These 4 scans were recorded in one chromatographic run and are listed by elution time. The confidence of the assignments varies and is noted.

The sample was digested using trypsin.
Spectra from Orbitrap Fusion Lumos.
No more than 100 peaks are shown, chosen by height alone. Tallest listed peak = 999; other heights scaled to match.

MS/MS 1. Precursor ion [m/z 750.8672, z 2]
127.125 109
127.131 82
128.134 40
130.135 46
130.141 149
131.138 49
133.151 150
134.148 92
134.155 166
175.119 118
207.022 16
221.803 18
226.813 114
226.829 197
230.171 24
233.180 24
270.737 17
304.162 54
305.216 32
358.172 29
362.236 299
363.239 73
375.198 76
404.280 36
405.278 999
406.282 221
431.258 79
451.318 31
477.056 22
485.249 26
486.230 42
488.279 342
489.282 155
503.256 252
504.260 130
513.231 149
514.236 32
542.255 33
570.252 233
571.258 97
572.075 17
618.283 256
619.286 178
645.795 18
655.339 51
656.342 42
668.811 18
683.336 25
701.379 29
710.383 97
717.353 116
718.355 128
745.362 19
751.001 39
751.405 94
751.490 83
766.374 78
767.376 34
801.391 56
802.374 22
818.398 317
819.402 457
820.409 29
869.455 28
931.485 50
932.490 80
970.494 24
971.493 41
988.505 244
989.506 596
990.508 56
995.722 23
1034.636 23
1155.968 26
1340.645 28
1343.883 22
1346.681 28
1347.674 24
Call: [+304.2071]-GC[+47.9847]GITVDQAER 90%
Bonds covered: 10 of 10
Order not shown by the fragments: none
Annotation:
818.40  y7
362.24  b1
618.28  y5
503.26  y4
988.51  y9
570.25  b3
619.29  y5 isotope
134.16  tag reporter
133.15  tag reporter
130.14  tag reporter
513.23  b2
504.26  y4 isotope
175.12  y1
717.35  y6
127.13  tag reporter
571.26  b3 isotope
134.15  tag reporter
127.13  tag reporter
766.37  b5-H2O
375.20  y3
363.24  b1 isotope
304.16  y2
655.34  a4
931.49  y8
131.14  tag reporter
130.14  tag reporter
656.34  a4 isotope
486.23  y4-NH3
128.13  tag reporter
767.38  b5-H2O isotope
542.26  a3
514.24  b2 isotope
305.22  cleaved tag
358.17  y3-NH3
485.25  y4-H2O
683.34  b4
970.49  y9-H2O

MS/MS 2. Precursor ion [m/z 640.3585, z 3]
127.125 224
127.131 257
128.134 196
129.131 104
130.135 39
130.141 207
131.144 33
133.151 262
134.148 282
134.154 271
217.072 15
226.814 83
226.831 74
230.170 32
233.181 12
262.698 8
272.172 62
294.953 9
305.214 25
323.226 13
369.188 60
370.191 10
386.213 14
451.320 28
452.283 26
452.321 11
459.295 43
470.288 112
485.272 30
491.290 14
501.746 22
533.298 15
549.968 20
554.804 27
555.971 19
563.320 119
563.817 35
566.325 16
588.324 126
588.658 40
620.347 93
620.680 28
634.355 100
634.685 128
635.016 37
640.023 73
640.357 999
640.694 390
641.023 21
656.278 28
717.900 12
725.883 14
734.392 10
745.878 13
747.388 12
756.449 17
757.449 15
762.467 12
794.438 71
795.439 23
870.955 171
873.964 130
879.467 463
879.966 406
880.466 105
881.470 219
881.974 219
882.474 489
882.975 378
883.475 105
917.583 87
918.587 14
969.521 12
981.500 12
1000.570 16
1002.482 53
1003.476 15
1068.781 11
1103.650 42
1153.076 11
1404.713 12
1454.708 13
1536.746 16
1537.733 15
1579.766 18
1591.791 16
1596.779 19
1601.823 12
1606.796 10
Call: [+304.2071]-FNIDADK[+304.2071]VNPR, carrying a sodium ion in place of a proton (+21.982 Da) at an undetermined site 90%
Annotation:
640.36  p(3+)
640.69  p(3+) isotope
134.15  tag reporter
134.15  tag reporter
133.15  tag reporter
127.13  tag reporter
127.13  tag reporter
130.14  tag reporter
128.13  tag reporter
634.69  p-NH3(3+)
563.32  y7(2+)
129.13  tag reporter
634.36  p-H2O(3+)
917.58  y5
794.44  b4
272.17  y2
369.19  y3-NH3
1002.48  b6
459.30  y5(2+)
130.14  tag reporter
635.02  p-NH3(3+) isotope
563.82  y7(2+) isotope
131.14  tag reporter
554.80  y7-NH3(2+)
452.28  b1
305.21  cleaved tag
795.44  b4 isotope
641.02  p(3+) 2nd isotope
566.33  b2
918.59  y5 isotope
725.88  y10-NH3(2+)
386.21  y3
717.90  b7(2+)
370.19  y3-NH3 isotope
734.39  y10(2+)

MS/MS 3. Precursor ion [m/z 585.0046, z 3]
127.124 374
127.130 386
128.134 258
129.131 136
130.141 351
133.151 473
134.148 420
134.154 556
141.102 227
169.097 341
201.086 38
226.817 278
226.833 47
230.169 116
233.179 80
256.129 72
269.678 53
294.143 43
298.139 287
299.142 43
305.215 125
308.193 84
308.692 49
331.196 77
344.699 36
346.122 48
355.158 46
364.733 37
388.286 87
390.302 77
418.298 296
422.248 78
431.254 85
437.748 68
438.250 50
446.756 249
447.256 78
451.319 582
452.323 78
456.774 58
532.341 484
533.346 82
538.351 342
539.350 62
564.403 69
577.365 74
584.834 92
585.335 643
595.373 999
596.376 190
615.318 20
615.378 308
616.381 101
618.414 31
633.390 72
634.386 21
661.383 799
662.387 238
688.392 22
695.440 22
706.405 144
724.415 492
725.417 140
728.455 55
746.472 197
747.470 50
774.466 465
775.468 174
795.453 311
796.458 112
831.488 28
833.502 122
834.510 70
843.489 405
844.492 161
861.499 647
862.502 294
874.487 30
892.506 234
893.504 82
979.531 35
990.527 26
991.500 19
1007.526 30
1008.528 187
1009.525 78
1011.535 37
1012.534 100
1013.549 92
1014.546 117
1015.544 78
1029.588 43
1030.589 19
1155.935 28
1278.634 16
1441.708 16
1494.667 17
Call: [+304.2071]-LNTLS[+27.9949]PAEGSK[+304.2071] 45%; or [+304.2071]-LNT[+27.9949]LSPAEGSK[+304.2071] 40%
Same sequence; the site is what is uncertain.
Annotation (top candidate):
595.37  y3
861.50  b5
451.32  y1
134.15  tag reporter
724.42  y4
532.34  b2
133.15  tag reporter
134.15  tag reporter
843.49  b5-H2O
127.13  tag reporter
127.12  tag reporter
130.14  tag reporter
538.35  y2
169.10  internal PA
795.45  y5
615.38  b3-H2O
418.30  b1
862.50  b5 isotope
298.14  internal PAE
128.13  tag reporter
446.76  y6(2+)
892.51  y6
141.10  internal PA-CO
746.47  b4
596.38  y3 isotope
844.49  b5-H2O isotope
706.41  y4-H2O
725.42  y4 isotope
129.13  tag reporter
305.22  cleaved tag
833.50  a5
796.46  y5 isotope
616.38  b3-H2O isotope
533.35  b2 isotope
893.50  y6 isotope
447.26  y6(2+) isotope
452.32  y1 isotope
390.30  a1
577.37  y3-H2O
633.39  b3
834.51  a5 isotope
437.75  y6-H2O(2+)
539.35  y2 isotope
728.46  b4-H2O
269.68  y2(2+)
747.47  b4 isotope
438.25  y6-H2O(2+) isotope
355.16  internal PAEG
299.14  internal PAE isotope
1029.59  b7
201.09  internal AE
1007.53  y7
874.49  y6-H2O
1030.59  b7 isotope

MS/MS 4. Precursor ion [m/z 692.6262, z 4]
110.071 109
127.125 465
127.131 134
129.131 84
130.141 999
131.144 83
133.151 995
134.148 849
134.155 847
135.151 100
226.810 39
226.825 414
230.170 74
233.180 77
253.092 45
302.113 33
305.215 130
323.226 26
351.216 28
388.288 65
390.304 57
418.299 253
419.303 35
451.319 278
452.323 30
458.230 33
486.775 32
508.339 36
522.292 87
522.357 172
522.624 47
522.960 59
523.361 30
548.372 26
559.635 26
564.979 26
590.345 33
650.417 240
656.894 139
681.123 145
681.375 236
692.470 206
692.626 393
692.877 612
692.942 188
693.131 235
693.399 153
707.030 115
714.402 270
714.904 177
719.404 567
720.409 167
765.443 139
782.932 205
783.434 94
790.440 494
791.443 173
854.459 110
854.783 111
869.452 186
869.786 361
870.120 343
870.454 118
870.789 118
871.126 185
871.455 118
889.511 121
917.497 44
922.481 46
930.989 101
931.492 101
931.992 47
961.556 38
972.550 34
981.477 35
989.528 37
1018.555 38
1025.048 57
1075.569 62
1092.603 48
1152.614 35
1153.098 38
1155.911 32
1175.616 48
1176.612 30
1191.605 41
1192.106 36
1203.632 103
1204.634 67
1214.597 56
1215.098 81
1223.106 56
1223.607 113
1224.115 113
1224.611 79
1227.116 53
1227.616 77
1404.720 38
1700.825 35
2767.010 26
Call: [+304.2071]-LWDAVT[+27.9949]GQHDK[+304.2071]DDQAK[+304.2071] 90%
Bonds covered: 13 of 15
Order not shown by the fragments: W2-D3, K11-D12
Annotation:
130.14  tag reporter
133.15  tag reporter
134.15  tag reporter
134.16  tag reporter
692.88  p(4+) isotope
719.40  b3
790.44  b4
127.13  tag reporter
692.63  p(4+)
451.32  y1
714.40  y7(2+)
418.30  b1
650.42  y3
693.13  p(4+) 2nd isotope
782.93  y8(2+)
714.90  y7(2+) isotope
791.44  b4 isotope
522.36  y2
720.41  b3 isotope
765.44  y4
656.89  y6(2+)
127.13  tag reporter
305.22  cleaved tag
889.51  b5
110.07  H immonium
1203.63  b8
930.99  y11-H2O(2+)
931.49  y11-H2O(2+) isotope
135.15  tag reporter
783.43  y8(2+) isotope
522.29  y8(3+)
129.13  tag reporter
131.14  tag reporter
1204.63  b8 isotope
1075.57  b7
522.96  y8(3+) 2nd isotope
1025.05  y13(2+)
390.30  a1
522.62  y8(3+) isotope
931.99  y11-H2O(2+) 2nd isotope
253.09  internal HD
1018.56  b6
989.53  y12(2+)
419.30  b1 isotope
302.11  internal WD
523.36  y2 isotope
452.32  y1 isotope
564.98  y9(3+)